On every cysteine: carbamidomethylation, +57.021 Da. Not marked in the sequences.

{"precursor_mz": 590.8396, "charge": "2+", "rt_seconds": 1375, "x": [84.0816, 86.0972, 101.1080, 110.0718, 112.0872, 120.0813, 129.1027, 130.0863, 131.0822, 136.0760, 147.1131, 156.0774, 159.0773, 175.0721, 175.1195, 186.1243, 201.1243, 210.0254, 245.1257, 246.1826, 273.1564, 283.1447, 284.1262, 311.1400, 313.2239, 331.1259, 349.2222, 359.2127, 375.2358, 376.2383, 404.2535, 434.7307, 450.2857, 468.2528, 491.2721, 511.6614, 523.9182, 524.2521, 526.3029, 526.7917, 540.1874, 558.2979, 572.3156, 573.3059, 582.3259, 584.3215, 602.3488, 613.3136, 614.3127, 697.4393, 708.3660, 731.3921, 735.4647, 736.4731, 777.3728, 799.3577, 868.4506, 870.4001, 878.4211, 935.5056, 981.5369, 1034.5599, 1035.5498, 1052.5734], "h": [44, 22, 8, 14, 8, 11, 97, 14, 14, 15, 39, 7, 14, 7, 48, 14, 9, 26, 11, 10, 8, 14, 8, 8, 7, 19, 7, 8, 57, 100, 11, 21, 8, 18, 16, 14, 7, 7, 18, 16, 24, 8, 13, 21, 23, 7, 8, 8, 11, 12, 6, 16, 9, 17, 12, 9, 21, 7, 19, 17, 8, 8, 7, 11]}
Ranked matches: {"KALHEEINVK": "99%"}
Formula: C52H89N15O16; Calculated monoisotopic mass: 1179.6612 Da; Intensity explained: 42%; Backbone bonds with an ion: 8 of 9; Protein: Uncharacterized protein (Esi_0006_0221, D8LQP1); Protein positions: 222-231; Taxon: Ectocarpus siliculosus; Neutral mass: 1179.665 Da
Peaks accounted for: {"129.1027": "y1-H2O", "84.0816": "imm K-NH3", "147.1131": "y1", "582.3259": "parent-NH3(2+)", "86.0972": "imm L/I", "868.4506": "y7", "434.7307": "y7(2+)", "468.2528": "b8(2+)", "935.5056": "b8", "731.3921": "y6", "491.2721": "y8(2+)", "526.7917": "y9(2+)", "130.0863": "y1-NH3", "110.0718": "imm H", "1052.5734": "y9", "246.1826": "y2", "602.3488": "y5", "1034.5599": "b9", "981.5369": "y8", "450.2857": "b4", "101.1080": "a1", "313.2239": "b3", "1035.5498": "y9-NH3", "708.3660": "b6"}

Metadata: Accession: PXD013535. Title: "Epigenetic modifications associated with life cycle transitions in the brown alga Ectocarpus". The sample was taken from Ectocarpus siliculosus. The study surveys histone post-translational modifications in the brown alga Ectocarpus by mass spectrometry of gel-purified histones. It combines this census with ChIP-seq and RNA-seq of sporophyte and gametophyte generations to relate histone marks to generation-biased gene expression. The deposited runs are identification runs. Experimental condition: strain: Ec32; material: histones from isolated nuclei; extract: acid-extracted histones, SDS-PAGE gel band, protease digest. Digested with trypsin. Acquisition: HCD on Q Exactive HF-X.